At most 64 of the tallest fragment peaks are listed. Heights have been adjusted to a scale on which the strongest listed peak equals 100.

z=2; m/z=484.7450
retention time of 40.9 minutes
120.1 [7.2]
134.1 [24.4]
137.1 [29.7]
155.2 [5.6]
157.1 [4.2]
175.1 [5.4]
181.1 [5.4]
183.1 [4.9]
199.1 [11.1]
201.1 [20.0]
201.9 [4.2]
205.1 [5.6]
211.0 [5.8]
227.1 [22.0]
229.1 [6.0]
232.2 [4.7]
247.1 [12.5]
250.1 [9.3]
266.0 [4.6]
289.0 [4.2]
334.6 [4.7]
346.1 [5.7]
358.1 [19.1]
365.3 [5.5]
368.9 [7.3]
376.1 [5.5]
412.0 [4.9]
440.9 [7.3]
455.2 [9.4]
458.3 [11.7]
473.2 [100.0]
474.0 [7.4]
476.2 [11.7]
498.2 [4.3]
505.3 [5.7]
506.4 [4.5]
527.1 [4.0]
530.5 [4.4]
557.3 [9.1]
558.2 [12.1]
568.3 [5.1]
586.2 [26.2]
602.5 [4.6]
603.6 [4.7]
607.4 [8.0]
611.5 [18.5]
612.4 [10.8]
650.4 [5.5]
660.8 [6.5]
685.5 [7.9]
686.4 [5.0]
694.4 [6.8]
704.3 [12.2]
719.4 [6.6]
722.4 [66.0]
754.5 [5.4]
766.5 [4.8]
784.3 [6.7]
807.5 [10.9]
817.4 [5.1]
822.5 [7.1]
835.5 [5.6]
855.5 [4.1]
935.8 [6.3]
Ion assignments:
m/z 134.1: y1
m/z 247.1: y2
m/z 719.4: y6
m/z 250.1: b2
m/z 607.4: b5
m/z 722.4: b6
m/z 835.5: b7
m/z 229.1: y2-H2O
m/z 232.2: b2-H2O
m/z 458.3: b4-H2O
m/z 704.3: b6-H2O
m/z 817.4: b7-H2O
m/z 694.4: a6
m/z 807.5: a7
Call: K[Label:13C(6)15N(2)]LPEMDID (prob. 99%)
Formula: C35[13C]6H69N7[15N]2O15S
Calculated monoisotopic mass: 967.4776 Da
Error: -2.2 ppm
Share of listed intensity explained: 27%
Source protein: Heat shock 70 kDa protein 4 (HSPA4, P34932)
Protein positions: 833-840
Taxon: Homo sapiens
Observed mass: 967.475 Da
Residues whose order the peaks leave open: K1-L2, P3-M5

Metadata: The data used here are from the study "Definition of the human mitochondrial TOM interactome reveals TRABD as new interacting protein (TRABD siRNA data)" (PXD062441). Taxon: Homo sapiens. Protease: trypsin. The peptide ions were fragmented by HCD; the mass spectrometer was Orbitrap Ascend. Low-resolution MS/MS; allow 0.5 m/z on fragment masses.